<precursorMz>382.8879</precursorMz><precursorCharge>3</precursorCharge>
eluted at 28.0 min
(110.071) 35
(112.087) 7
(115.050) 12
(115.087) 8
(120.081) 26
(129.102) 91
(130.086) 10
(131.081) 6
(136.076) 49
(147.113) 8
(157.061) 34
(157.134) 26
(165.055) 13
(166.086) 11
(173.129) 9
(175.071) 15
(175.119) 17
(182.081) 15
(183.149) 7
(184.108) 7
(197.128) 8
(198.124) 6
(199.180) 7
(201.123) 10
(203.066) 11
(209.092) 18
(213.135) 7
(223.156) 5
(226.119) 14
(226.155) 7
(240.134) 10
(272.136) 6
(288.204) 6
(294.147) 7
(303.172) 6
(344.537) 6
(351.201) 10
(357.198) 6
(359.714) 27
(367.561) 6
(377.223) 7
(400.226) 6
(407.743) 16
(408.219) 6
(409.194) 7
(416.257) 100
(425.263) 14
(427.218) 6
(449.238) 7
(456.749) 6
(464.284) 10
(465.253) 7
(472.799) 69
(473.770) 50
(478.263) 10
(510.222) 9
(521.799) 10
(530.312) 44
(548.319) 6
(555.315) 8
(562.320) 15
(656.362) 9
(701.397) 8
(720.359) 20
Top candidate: SDLLRHHRI
How sure: 50%
Other contenders: SDLIRHHRI - 50%
The sequence fits with Ile and with Leu.
Measured neutral mass: 1145.642 Da
Ions assigned, assuming the first: 288.204: y2, 425.263: y3, 213.135: y3^2, 562.320: y4, 359.714: y5^2, 416.257: y6^2, 472.799: y7^2, 530.312: y8^2, 203.066: b2, 701.397: y5-NH3, 351.201: y5-NH3^2, 407.743: y6-NH3^2, 464.284: y7-NH3^2, 521.799: y8-NH3^2, 175.071: a2, 110.071: imm(H), 112.087: imm(R-NH3)

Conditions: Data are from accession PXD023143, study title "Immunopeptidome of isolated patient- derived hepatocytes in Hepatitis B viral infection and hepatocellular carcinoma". This sample is of Homo sapiens origin. The analysis was done without digesting the sample with a protease. Fragmentation: HCD; instrument: Orbitrap Fusion Lumos.